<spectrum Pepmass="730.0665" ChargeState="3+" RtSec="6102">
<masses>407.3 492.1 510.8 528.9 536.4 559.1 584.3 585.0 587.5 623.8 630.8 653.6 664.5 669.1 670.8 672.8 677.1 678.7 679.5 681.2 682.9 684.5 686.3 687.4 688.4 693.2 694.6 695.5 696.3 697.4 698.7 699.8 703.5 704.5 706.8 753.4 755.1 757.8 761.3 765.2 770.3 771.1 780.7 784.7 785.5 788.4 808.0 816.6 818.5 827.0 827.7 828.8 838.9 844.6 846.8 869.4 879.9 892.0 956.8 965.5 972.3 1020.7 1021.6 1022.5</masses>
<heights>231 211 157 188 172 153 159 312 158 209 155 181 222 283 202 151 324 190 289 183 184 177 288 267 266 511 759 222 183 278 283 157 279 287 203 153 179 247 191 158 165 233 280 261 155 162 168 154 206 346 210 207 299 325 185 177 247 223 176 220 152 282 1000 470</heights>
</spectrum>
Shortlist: {"[+43.0058]-VELQSKVDLLNQEIEFLK": "80%"}
Observed mass: 2187.178 Da
Peaks accounted for:
* 407.3 = y3
* 536.4 = y4
* 585.0 = b10^2+
* 623.8 = y10^2+
* 770.3 = b13^2+
* 827.0 = b14^2+
* 1020.7 = y8
* 1021.6 = b17^2+

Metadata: This sample is of Homo sapiens origin. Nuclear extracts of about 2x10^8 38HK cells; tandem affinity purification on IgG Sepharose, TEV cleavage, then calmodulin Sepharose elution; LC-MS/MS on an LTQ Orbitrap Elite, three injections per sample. Recorded for this sample: strain: 38HK (HPV38 E6/E7-transformed keratinocytes); material: nuclear protein extract; extract: tandem affinity purification (IgG then calmodulin). The peptides result from digestion with trypsin. Instrument and fragmentation method: LTQ Orbitrap Elite, CID. Fragment m/z values are accurate only to about 0.5.